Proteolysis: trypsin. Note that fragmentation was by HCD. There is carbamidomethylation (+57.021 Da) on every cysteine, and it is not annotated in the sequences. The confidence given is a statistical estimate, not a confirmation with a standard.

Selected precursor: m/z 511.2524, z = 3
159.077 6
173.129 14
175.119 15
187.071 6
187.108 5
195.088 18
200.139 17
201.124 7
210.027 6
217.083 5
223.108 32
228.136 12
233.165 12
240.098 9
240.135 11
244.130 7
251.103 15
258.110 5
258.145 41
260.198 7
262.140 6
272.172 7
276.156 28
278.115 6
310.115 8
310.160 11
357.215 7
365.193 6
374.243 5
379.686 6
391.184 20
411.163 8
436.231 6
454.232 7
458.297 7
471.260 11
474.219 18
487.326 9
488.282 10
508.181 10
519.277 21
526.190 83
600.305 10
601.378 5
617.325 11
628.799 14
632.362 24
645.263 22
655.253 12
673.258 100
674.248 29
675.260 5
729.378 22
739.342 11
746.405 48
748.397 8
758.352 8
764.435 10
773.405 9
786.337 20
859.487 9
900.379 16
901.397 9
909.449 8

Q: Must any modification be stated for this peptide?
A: None to report.

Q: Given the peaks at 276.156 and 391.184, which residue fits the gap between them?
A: A difference of 115.028 is observed; it matches aspartate (D), residue mass 115.027.

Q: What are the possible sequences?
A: HGDTDFINLKDEK
How sure: 0.99

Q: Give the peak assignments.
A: 195.09 is b2, 200.14 is internal IN-CO, 217.08 is internal DT, 228.14 is internal IN, 244.13 is internal KD, 258.15 is y2-H2O, 276.16 is y2, 310.12 is b3, 357.22 is internal LKD, 365.19 is y6-NH3^2+, 391.18 is y3, 411.16 is b4, 471.26 is internal NLKD, 508.18 is b5-H2O, 519.28 is y4, 526.19 is b5, 628.80 is b11^2+, 632.36 is y5, 645.26 is a6, 655.25 is b6-H2O, 673.26 is b6, 729.38 is y6-NH3, 746.41 is y6, 758.35 is a7, 786.34 is b7, 859.49 is y7, 900.38 is b8

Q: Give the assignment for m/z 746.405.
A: For m/z 746.405, the assignment is y6: the last 6 residues (NLKDEK), charge 1+.